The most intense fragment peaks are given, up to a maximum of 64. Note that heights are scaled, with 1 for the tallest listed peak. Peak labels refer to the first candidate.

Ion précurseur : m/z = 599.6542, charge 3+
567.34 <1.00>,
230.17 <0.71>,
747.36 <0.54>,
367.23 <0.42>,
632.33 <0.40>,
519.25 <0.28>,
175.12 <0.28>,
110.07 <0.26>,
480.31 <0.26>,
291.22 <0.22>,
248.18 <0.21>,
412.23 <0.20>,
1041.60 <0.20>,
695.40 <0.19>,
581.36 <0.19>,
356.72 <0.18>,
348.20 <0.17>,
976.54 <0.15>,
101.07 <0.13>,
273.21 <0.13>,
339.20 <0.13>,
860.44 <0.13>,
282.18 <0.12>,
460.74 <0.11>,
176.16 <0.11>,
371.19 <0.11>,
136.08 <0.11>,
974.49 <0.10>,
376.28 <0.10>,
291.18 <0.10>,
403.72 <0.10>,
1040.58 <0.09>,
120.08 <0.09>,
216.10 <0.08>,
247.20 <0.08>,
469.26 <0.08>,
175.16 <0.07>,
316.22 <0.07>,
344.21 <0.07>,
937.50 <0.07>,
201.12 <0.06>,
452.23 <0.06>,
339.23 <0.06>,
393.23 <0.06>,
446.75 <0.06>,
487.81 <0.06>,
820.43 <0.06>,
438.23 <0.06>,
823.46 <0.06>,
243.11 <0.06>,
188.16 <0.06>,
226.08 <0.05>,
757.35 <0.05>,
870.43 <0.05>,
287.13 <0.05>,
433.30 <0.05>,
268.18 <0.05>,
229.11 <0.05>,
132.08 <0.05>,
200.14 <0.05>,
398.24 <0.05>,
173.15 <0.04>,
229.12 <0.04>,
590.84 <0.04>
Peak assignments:
y1 +R: 175.12
y4 +SQE: 519.25
y5 +I: 632.33
y6 +N(deam): 747.36
y7 +I: 860.44
y8 +N: 974.49
b1 +(tmt)-H: 367.23
b2 +L: 480.31
b3 +T: 581.36
b3 2+: 291.18
b4 +N: 695.40
b4 2+: 348.20
b5 +Q: 823.46
b5 2+: 412.23
b6 +N: 937.50
b6 2+: 469.26
y2-NH3: 287.13
b3-H2O 2+: 282.18
b4-H2O 2+: 339.20
b5-NH3 2+: 403.72
b6-NH3 2+: 460.74
a1: 339.23
internal-IS: 201.12
internal-TN: 216.10
internal-IN(deam): 229.12
internal-NQ: 243.11
immonium Q: 101.07
immonium H: 110.07
tag ion: 230.17
Rank 1: (tmt)-HLTNQNIN(deam)ISQER (confident, 99%)
PTMs: a TMT 6/10/11-plex tag on the N-terminus and deamidation on N8; Explained intensity: 58%; Measured neutral mass: 1795.941 Da; Order not shown by the fragments: S10-E12

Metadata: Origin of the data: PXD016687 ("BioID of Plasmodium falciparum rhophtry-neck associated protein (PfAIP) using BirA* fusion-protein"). Sample from Plasmodium falciparum. The study characterises the rhoptry protein ARO and its interacting protein AIP in Plasmodium falciparum and their role in red blood cell invasion. Proximity biotinylation (DiQ-BioID) was used: parasites expressing PfAIP-2xFKBP-GFP and a mCherry-FRB-BirA* ligase were split into rapalog-treated and untreated cultures, biotinylated proteins were enriched and compared by TMT labelling. Protease: trypsin.